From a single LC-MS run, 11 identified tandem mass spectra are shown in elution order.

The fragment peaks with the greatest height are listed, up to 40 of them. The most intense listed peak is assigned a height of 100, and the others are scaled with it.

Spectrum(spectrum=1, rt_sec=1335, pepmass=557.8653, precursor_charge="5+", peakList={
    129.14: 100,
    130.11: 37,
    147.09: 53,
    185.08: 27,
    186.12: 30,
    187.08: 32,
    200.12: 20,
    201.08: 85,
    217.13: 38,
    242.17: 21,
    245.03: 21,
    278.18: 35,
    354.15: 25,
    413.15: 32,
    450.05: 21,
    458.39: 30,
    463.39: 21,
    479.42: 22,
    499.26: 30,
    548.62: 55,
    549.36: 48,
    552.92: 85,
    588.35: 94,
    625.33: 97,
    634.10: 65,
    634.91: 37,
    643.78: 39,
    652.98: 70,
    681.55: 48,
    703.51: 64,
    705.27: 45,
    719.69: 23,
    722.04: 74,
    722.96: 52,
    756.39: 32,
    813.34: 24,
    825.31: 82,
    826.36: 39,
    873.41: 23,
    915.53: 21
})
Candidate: DEGKAPHWTSASLTEAAAHPHSPEMK
P(correct): 90%
Molecular formula: C120H181N35O40S | Protein match: Microtubule-associated protein 2 (Map2, P20357) | Location: 7-32 | Order taken from the database: D1-E2, G3-L13, E15-A16, A17-H19, P20-E24
Ions assigned:
ion	m/z
y1	147.09
y2	278.18
y7	825.31
y10++	552.92
y12++	652.98
y13++	703.51
b2	245.03
y1-H2O	129.14
y13-H2O+++	463.39
y17-H2O++	873.41
a2	217.13
y7++ or b4-NH3	413.15
y7 isotope	826.36

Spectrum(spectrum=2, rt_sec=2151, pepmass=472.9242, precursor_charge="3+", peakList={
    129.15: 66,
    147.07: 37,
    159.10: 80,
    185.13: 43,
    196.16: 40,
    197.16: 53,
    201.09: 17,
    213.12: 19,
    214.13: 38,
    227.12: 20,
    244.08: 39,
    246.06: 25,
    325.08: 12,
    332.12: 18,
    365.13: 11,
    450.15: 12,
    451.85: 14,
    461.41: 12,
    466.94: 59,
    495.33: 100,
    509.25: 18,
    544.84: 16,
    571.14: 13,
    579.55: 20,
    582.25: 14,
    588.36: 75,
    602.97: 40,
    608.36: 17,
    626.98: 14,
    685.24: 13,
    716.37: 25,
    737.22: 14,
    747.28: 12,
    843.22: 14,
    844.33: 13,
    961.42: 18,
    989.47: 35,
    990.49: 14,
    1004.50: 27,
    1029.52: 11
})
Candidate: QISVSWLRDGQK
P(correct): 99%
Molecular formula: C62H101N19O19 | Order taken from the database: Q1-I2, L7-D9, G10-Q11
Ions assigned:
ion	m/z
y1	147.07
y3	332.12
y6	716.37
y7++	451.85
y8	989.47
y8++	495.33
y9++	544.84
y10++	588.36
y1-H2O	129.15
b11-H2O++	626.98
a2	214.13
prec-H2O+++	466.94
immonium W	159.10
y8 isotope	990.49

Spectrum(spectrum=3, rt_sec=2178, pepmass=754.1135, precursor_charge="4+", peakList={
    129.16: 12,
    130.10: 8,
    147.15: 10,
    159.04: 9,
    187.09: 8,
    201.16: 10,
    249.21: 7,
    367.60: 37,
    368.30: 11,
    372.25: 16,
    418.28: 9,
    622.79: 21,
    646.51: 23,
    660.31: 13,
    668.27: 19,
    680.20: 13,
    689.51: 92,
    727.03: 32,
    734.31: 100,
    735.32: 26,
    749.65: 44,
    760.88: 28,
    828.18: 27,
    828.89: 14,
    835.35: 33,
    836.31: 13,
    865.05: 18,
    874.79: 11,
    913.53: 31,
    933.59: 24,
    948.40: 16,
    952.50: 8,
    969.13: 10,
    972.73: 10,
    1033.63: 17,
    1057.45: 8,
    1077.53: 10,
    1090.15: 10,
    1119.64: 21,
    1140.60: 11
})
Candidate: M[Oxidation]EGPHGLDVYNERITHAELTPSSASASK
P(correct): 90%
Molecular formula: C127H201N37O46S | Protein match: Microtubule-associated tumor suppressor candidate 2 homolog (Mtus2, Q3UHD3) | Location: 254-281 | Order taken from the database: M1-E2, G3-V9, Y10-E12, R13-T15, P21-A24, S25-S27
Ions assigned:
ion	m/z
y1	147.15
y8	734.31
y8++	367.60
y9	835.35
y10	948.40
y11	1077.53
y16++	828.89
y26+++	913.53
b9	952.50
b12++	680.20
b15++	865.05
b16++	933.59
b16+++	622.79
b17++	969.13
b17+++	646.51
b18++	1033.63
b18+++	689.51
b19++	1090.15
b19+++	727.03
b20++	1140.60
b20+++	760.88
b24+++	874.79
y1-H2O	129.16
a2	249.21
y9++ or b8-H2O++	418.28
prec-H2O++++	749.65
y8 isotope	735.32
y9 isotope	836.31

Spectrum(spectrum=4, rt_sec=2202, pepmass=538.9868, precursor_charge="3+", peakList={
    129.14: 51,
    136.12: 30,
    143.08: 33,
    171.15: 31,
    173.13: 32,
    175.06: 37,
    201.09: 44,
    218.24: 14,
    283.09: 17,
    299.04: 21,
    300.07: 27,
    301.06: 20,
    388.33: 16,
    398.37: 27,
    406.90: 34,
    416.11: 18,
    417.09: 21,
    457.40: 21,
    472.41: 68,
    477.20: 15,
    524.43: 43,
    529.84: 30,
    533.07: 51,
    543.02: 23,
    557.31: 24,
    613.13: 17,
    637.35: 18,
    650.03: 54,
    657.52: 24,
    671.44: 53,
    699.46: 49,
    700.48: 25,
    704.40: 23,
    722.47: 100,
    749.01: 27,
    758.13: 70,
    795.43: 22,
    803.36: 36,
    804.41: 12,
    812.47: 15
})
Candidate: AEVTRFVPTALRVR
P(correct): 99%
Molecular formula: C72H123N23O19 | Protein match: WW domain-binding protein 11 (Wbp11, Q923D5) | Location: 573-586 | Order taken from the database: A1-E2, T4-R5, P8-R12
Ions assigned:
ion	m/z
y1	175.06
y7	812.47
y7++	406.90
y9++	529.84
y12+++	472.41
b2	201.09
b3	300.07
b5	557.31
b6	704.40
b7	803.36
b12++	671.44
y7-NH3	795.43
a2	173.13
prec-H2O+++	533.07
b7 isotope	804.41

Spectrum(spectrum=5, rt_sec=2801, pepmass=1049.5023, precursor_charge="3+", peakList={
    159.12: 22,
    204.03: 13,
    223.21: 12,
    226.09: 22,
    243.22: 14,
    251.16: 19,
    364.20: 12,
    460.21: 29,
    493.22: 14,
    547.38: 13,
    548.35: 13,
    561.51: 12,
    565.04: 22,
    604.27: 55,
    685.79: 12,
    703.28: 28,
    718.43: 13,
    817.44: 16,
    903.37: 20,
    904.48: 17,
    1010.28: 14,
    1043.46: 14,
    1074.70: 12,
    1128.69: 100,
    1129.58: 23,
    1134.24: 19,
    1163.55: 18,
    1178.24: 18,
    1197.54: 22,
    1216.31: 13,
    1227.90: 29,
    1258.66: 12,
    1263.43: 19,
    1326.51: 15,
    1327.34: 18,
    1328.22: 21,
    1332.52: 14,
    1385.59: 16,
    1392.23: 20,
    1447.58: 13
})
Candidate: SYLEEAPERSEGVQDAQEPQSLVGSPSTR
P(correct): 99%
Molecular formula: C131H208N38O52 | Protein match: Rho guanine nucleotide exchange factor 12 (Arhgef12, F8VQN6) | Location: 318-346 | Order taken from the database: S1-Y2, E5-A6, P7-V13, Q14-A16, Q17-E18, P19-Q20, S21-L22, P26-R29
Ions assigned:
ion	m/z
y4	460.21
y5	547.38
y6	604.27
y7	703.28
y9	903.37
y11	1128.69
y11++	565.04
y13	1385.59
y23++	1227.90
y26++	1392.23
b2	251.16
b3	364.20
b4	493.22
b13	1447.58
b18++	1010.28
a2	223.21
prec-H2O+++	1043.46
y11 isotope	1129.58

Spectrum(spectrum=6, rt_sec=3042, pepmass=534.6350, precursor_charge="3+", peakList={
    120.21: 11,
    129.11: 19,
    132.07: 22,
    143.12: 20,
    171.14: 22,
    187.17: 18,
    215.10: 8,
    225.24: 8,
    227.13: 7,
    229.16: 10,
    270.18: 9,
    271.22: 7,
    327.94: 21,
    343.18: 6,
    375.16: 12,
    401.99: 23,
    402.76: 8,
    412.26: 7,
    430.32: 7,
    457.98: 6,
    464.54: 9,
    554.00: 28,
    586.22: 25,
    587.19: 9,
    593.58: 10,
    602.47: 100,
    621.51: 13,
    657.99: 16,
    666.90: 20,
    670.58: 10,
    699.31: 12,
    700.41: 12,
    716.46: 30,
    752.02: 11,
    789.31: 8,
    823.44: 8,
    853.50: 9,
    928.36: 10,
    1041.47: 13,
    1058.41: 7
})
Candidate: VAVEPPWPLNRAPR
P(correct): 99%
Molecular formula: C74H116N22O18 | Protein match: Alpha-tubulin N-acetyltransferase 1 (Atat1, Q8K341) | Location: 245-258 | Order taken from the database: P6-W7, P8-R11, A12-R14
Ions assigned:
ion	m/z
y3	343.18
y7	823.44
y7++	412.26
y9++	554.00
y10++	602.47
y10+++	401.99
y11++	666.90
y12++	716.46
y13++	752.02
b2	171.14
b3	270.18
b11-H2O++	621.51
a2	143.12

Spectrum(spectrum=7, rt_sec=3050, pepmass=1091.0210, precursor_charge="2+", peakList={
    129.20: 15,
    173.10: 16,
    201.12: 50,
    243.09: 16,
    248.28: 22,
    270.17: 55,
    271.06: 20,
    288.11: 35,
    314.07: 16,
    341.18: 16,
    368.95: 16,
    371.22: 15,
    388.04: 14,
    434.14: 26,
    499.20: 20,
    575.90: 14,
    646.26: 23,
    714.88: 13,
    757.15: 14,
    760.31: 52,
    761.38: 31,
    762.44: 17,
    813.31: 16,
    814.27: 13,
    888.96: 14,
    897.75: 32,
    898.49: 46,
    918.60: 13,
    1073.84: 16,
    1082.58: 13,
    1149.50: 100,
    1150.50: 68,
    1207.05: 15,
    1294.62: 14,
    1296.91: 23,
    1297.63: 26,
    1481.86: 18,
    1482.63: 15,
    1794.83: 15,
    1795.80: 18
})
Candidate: TVSVPSEGQFPEYPQEGTTK
P(correct): 90%
Molecular formula: C96H145N23O35 | Protein match: RAS protein activator like 2 (Rasal2, E9PW37) | Location: 131-150 | Order taken from the database: T1-V2, P5-E7, Q9-F10, P11-Y13, P14-T18, T19-K20
Ions assigned:
ion	m/z
y2	248.28
y7	760.31
y10	1149.50
y13	1481.86
y16	1794.83
y16++	897.75
b2	201.12
b3	288.11
b8	757.15
y1-H2O	129.20
y6-NH3	646.26
y16-H2O++	888.96
b3-H2O	270.17
a2	173.10
y7 isotope	761.38
y10 isotope	1150.50
y16 isotope	1795.80

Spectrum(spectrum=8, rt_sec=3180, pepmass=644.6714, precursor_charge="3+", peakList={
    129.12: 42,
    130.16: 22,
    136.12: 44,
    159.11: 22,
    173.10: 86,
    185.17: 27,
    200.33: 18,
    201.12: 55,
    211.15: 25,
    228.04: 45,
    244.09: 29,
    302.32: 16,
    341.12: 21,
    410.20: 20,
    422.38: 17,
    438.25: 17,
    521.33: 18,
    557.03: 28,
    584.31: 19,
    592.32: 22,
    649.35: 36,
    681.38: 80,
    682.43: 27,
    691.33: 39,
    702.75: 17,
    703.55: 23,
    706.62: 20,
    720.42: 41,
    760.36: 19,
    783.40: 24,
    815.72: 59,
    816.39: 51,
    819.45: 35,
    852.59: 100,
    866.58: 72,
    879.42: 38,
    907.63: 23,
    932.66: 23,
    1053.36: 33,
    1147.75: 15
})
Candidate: SLTPTRSFYPTPGPWPK
P(correct): 99%
Molecular formula: C92H134N22O24 | Protein match: Microtubule cross-linking factor 3 (Mtcl3, Q6NZL0) | Location: 789-805 | Order taken from the database: S1-L2, P4-Y9, P10-T11, P14-W15, P16-K17
Ions assigned:
ion	m/z
y2	244.09
y5	584.31
y6	681.38
y6++	341.12
y8	879.42
y14++	815.72
y15++	866.58
b2	201.12
b9	1053.36
b13++	703.55
y1-H2O	129.12
a2	173.10
immonium Y	136.12
immonium W	159.11
y6 isotope	682.43

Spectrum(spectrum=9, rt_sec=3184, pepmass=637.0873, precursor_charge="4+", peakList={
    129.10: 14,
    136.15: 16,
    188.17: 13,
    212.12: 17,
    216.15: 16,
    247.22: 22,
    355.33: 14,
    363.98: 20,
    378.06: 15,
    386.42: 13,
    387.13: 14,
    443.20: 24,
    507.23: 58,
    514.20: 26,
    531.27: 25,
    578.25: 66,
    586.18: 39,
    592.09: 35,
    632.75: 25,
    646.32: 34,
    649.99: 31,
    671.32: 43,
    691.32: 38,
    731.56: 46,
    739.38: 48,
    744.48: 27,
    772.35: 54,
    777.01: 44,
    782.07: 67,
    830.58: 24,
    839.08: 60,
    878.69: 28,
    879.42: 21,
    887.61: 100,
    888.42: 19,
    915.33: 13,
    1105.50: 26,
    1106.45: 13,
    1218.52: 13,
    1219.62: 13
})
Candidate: TRWLNTPNTYLRVNVADEVQR
P(correct): 99%
Molecular formula: C111H177N35O34 | Protein match: Beta-adducin (Add2, Q9QYB8) | Location: 431-451 | Order taken from the database: T1-N5, L11-V15, E18-R21
Ions assigned:
ion	m/z
y4	531.27
y5	646.32
y11++	649.99
y12++	731.56
y13++	782.07
y14++	839.08
y15++	887.61
y15+++	592.09
b5	671.32
b6	772.35
b6++	387.13
b15++	915.33
y4-NH3	514.20
y15-H2O++	878.69
a6	744.48
prec-H2O++++	632.75
immonium Y	136.15

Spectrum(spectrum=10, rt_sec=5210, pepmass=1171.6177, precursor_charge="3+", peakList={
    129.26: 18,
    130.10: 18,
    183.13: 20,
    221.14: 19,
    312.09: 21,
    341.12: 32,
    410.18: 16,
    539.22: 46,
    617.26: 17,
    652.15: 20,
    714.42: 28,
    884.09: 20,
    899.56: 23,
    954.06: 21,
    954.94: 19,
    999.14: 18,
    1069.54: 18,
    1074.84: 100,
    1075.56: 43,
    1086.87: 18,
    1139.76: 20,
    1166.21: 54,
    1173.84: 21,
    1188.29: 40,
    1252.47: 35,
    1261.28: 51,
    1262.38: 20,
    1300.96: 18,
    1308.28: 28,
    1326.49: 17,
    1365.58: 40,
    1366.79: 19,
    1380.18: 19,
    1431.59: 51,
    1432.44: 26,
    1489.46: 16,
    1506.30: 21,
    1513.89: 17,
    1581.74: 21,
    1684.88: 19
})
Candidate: [Gln->pyro-Glu]-QSGPGELPDKFIIPGSPAIISIRQEPANNQIDK
P(correct): 90%
Molecular formula: C156H250N42O50 | Order taken from the database: Q1-G3, P4-G5, P8-D9, F11-I12, P14-S16, P17-E25, P26-N28, N29-K33
Ions assigned:
ion	m/z
y5	617.26
y8	899.56
y17++	954.06
y20++	1074.84
y23++	1261.28
y24+++	884.09
y26++	1431.59
y30+++	1086.87
b5	410.18
b6	539.22
b7	652.15
b12	1252.47
b13	1365.58
y6-NH3	714.42

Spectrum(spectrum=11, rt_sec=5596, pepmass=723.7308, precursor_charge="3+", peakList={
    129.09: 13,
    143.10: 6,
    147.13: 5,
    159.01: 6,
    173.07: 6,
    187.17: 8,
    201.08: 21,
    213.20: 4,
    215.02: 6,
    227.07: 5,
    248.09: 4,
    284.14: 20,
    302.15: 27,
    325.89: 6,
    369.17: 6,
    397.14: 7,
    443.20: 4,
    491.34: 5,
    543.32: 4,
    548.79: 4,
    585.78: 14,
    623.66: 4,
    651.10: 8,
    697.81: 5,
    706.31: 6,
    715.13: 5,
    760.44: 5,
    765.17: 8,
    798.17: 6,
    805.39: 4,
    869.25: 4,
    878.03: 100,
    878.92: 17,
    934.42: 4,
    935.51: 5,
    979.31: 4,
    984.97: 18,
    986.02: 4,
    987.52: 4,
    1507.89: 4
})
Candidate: AETLPEVEAELSQRIAALTK
P(correct): 90%
Molecular formula: C94H161N25O33 | Protein match: Liprin-alpha 4 (Ppfia4, B8QI36) | Location: 361-380 | Order taken from the database: A1-E2, P5-E6, V7-L11, S12-L18
Ions assigned:
ion	m/z
y1	147.13
y2	248.09
y9	987.52
y14++	765.17
y16++	878.03
y16+++	585.78
y17++	934.42
y17+++	623.66
y18++	984.97
b2	201.08
b3	302.15
y1-H2O	129.09
b3-H2O	284.14
b4-H2O	397.14
a2	173.07

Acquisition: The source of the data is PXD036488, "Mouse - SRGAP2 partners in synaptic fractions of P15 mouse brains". Sample origin: Mus musculus. Synaptic membranes were prepared by subcellular fractionation and solubilised in CHAPS, then co-immunoprecipitated with antibody cross-linked to protein G magnetic beads. Proteins were digested on the beads with trypsin/LysC and desalted on C18 StageTips. LC-MS/MS was run on an Orbitrap Fusion. The sample: strain: Swiss; material: brain synaptic membrane fraction; time: postnatal day 15; extract: co-immunoprecipitation, on-bead tryptic digest. Protease for the digest: trypsin. Spectra were recorded on Orbitrap Fusion using HCD fragmentation. Fragments were measured at unit resolution, so match them within 0.5 m/z.